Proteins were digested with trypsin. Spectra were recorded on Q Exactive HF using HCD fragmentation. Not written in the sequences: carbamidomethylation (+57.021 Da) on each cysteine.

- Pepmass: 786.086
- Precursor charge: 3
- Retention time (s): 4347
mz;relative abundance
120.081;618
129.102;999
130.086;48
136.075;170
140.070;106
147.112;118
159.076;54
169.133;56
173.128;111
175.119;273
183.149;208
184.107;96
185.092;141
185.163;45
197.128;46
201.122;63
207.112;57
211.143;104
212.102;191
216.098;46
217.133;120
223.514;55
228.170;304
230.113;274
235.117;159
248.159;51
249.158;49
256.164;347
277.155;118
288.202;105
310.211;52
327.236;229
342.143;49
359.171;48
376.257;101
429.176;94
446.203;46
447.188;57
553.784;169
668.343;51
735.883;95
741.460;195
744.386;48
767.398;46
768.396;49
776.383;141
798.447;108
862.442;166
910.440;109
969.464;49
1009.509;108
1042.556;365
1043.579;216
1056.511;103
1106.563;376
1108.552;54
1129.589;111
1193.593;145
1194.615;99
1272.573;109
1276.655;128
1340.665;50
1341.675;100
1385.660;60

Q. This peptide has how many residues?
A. 21 amino acid residues.

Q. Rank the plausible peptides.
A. VKVPLPHSILSESSDVCLFTK [0.99]

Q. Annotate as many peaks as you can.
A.
- 120.081: imm. F
- 129.102: y1-H2O
- 130.086: y1-NH3
- 147.112: y1
- 211.143: b2-NH3
- 228.170: b2
- 248.159: y2
- 310.211: b3-NH3
- 327.236: b3
- 668.343: y5
- 767.398: y6
- 910.440: y16++
- 969.464: y8
- 1056.511: y9
- 1272.573: y11
- 1385.660: y12

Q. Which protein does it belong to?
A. Ribosomal L1 domain-containing protein 1 (Rsl1d1, Q8BVY0), residues 80 to 100.

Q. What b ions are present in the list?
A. b2 and b3.